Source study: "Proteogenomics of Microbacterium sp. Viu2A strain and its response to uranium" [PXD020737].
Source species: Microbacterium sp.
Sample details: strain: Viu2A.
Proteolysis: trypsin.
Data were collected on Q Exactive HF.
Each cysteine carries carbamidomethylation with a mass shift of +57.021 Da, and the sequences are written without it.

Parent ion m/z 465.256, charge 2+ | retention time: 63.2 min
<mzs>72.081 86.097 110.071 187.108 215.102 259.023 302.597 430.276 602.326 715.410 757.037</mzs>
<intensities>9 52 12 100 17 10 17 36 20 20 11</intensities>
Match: DVLGDVGVR - 90%
Mods: none | Calculated monoisotopic mass: 928.4978 Da | Explained intensity: 83% | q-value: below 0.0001 | Protein match: GTPase HflX (hflX, A0AAD3X4J4) | Location: 385-393 | Measured neutral mass: 928.497 Da
Peak annotations: 187.11 (a2), 86.10 (immonium L/I), 430.28 (y4), 602.33 (y6), 715.41 (y7), 215.10 (b2), 72.08 (immonium V)